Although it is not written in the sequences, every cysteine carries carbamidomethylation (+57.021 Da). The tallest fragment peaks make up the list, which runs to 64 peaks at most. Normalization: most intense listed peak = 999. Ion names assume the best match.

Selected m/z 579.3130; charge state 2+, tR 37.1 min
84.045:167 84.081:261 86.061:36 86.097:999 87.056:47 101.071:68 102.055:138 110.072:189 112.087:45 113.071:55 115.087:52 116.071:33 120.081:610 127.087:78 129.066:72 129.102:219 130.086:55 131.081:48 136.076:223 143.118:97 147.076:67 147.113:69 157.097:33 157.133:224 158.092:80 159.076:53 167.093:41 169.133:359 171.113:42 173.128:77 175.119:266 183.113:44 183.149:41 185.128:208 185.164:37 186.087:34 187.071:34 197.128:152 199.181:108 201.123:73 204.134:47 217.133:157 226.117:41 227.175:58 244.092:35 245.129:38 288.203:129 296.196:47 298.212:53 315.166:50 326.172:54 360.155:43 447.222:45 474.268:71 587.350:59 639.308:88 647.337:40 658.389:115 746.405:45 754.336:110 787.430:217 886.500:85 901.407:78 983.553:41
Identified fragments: {"y_1+ +R": 175.119, "y_2+ +L": 288.203, "y_4+ +GE": 474.268, "y_5+ +L": 587.350, "y_6+ +A": 658.389, "y_7+ +E": 787.430, "y_8+ +V": 886.500, "y_9+ +P": 983.553, "y_1-NH3+": 158.092, "a_2+": 147.076, "PVE internal": 326.172, "immonium E-H2O": 84.045, "immonium L/I": 86.097, "immonium E": 102.055, "immonium R-NH3": 112.087}
Candidate sequences: {"SSPVEALGELR": 0.99}
Calculated mass: 1156.6088 Da
Share of listed intensity explained: 35%
Precursor neutral mass: 1156.611 Da
Order not shown by the fragments: G8-E9

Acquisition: The digestion used trypsin. Fragmentation = HCD.